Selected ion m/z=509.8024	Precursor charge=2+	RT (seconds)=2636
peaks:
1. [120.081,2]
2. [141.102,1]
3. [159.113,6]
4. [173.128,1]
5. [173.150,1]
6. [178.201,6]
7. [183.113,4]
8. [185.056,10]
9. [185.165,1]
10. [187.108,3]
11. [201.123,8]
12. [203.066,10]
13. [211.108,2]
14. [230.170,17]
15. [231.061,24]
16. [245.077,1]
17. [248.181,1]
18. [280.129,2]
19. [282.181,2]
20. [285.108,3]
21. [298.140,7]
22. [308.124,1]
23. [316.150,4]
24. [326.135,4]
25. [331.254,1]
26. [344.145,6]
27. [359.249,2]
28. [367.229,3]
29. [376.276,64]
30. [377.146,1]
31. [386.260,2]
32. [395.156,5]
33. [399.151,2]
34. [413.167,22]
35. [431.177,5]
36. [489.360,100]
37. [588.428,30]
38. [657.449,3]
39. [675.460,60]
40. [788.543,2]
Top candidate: DDISVIK[TMT6plex], probability 99%
Mods: a TMT 6/10/11-plex tag on K7 | Theoretical neutral mass: 1017.5909 Da | Precursor error: -0.7 ppm | Intensity explained: 88% | Backbone bonds with an ion: 5 of 6 | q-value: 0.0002 | Protein match: Translation initiation factor IF-2, mitochondrial (Mtif2, Q91YJ5) | Protein positions: 681-687
Ions assigned:
* 159.113 = internal-SV-28
* 173.128 = internal-IS-28
* 183.113 = internal-IS-18
* 187.108 = internal-SV
* 201.123 = internal-IS
* 203.066 = a2
* 230.170 = tag ion
* 231.061 = b2
* 316.150 = a3
* 326.135 = b3-18
* 344.145 = b3
* 359.249 = y1-17
* 376.276 = y1
* 386.260 = y5-17^2
* 413.167 = b4-18
* 431.177 = b4
* 489.360 = y2
* 588.428 = y3
* 657.449 = y4-18
* 675.460 = y4
* 788.543 = y5

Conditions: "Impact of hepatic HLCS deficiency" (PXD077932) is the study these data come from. Species: Mus musculus. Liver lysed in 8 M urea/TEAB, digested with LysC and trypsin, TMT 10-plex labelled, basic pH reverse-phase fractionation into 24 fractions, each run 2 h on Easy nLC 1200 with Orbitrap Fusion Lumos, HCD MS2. Experimental condition: run type: fraction series; material: liver; genotype: Hlcs floxed; time: 24 h fasted; tmt mix: eGFP-injected control and iCre-injected Hlcs liver knockout; fraction: 10. The protease here was trypsin. Note that the data were acquired on Orbitrap Fusion Lumos with HCD fragmentation.